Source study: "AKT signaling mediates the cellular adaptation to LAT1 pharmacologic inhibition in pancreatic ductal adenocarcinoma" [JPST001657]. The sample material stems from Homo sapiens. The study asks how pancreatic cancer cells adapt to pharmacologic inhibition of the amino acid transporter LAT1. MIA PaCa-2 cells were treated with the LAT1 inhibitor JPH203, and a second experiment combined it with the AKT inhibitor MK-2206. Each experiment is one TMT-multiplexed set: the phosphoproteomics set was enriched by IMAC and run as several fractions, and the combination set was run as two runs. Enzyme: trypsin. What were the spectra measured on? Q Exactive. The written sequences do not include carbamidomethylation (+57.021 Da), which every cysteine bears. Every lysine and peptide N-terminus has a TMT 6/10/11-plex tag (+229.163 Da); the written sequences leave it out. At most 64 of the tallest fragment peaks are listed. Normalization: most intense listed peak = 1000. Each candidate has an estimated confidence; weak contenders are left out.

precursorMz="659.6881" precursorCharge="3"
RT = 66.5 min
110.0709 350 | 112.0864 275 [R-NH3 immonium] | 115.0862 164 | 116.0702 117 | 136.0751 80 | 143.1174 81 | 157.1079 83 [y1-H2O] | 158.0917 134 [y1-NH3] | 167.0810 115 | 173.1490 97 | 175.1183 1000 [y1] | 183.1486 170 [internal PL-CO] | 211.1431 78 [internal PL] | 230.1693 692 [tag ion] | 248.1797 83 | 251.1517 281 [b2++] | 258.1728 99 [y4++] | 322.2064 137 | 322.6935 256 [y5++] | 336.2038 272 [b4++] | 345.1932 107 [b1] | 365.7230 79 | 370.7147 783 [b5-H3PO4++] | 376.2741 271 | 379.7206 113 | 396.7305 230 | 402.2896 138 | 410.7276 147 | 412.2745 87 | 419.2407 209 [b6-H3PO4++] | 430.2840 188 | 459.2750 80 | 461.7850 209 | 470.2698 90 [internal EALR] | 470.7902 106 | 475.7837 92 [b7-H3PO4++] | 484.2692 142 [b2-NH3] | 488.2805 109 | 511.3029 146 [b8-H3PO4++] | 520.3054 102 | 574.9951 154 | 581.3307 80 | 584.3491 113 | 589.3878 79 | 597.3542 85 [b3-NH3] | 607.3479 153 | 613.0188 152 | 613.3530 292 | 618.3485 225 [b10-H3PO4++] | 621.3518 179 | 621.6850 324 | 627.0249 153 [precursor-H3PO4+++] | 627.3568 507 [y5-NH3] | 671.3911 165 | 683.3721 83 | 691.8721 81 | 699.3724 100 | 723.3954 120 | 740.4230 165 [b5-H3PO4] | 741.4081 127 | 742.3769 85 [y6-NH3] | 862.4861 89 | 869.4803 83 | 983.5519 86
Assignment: DRLGS[Phospho]PLAVDEALRR
Conf.: confident
Alternatives: none close
Theoretical neutral mass: 1976.0407 Da
Explained intensity: 53%
Bonds covered: 6 of 14
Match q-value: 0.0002
Protein: [F-actin]-monooxygenase MICAL3 (MICAL3, Q7RTP6)
Residues: 1306-1320
Precursor neutral mass: 1976.042 Da